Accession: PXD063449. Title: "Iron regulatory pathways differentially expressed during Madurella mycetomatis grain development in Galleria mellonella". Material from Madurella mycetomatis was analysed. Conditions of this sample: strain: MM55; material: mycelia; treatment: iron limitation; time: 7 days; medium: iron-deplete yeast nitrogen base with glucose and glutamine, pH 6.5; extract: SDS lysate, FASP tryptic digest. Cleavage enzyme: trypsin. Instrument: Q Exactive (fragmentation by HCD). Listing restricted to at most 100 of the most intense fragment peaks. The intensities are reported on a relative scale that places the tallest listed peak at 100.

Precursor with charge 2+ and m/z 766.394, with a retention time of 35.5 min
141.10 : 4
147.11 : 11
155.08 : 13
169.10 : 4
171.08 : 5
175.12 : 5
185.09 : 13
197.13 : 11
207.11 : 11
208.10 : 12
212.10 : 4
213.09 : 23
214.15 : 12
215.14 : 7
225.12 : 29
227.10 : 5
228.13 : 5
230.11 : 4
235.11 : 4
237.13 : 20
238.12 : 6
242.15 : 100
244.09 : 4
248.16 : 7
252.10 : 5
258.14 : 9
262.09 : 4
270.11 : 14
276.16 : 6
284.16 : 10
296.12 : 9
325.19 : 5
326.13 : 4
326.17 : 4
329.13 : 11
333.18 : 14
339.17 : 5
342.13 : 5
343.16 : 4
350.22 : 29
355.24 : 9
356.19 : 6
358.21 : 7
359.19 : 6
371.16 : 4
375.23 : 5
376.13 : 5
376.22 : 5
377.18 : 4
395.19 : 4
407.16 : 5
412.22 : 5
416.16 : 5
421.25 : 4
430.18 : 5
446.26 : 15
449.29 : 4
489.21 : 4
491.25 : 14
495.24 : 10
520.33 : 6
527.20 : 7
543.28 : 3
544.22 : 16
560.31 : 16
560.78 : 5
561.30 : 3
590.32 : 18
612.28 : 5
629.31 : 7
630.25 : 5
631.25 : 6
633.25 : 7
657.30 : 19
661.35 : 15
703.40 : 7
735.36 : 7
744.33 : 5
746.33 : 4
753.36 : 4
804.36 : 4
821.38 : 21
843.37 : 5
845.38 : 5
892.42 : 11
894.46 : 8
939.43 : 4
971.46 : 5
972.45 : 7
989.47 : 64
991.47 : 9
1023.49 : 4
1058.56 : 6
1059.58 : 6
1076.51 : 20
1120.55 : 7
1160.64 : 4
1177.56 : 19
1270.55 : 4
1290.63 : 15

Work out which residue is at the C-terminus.
K (lysine).

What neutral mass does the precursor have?
1530.773 Da, from (m/z − 1.00728) × 2.

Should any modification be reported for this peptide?
Yes, it is modified: carbamidomethylation on C8.

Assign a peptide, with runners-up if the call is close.
* LQLTSPAC[Carbamidomethyl]TNIGEK: very high

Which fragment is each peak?
y1 (147.11) | y2 (276.16) | y3 (333.18) | y4 (446.26) | y5 (560.31) | y6 (661.35) | y7 (821.38) | y8 (892.42) | y9 (989.47) | y9 2+ (495.24) | y10 (1076.51) | y11 (1177.56) | y12 (1290.63) | b2 (242.15) | b3 (355.24) | y2-H2O (258.14) | y5-NH3 (543.28) | y7-NH3 (804.36) | y9-H2O (971.46) | y9-NH3 (972.45) | b2-NH3 (225.12) | a2 (214.15) | int PA-CO (141.10) | int PA (169.10) | int SP (185.09) | int LT-H2O (197.13) | int LT (215.14) | int NI (228.13) | int C[Carbamidomethyl]T (262.09) | int PAC[Carbamidomethyl] (329.13) | int C[Carbamidomethyl]TN (376.13) | int SPAC[Carbamidomethyl] (416.16) | int PAC[Carbamidomethyl]T (430.18) | int C[Carbamidomethyl]TNI (489.21) | int PAC[Carbamidomethyl]TN (544.22) | int PAC[Carbamidomethyl]TNI (657.30)

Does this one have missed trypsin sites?
Missed cleavages: none.

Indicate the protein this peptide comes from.
Eukaryotic translation initiation factor 2 subunit gamma (MMYC01_205048, A0A175W2L5), residues 470 to 483.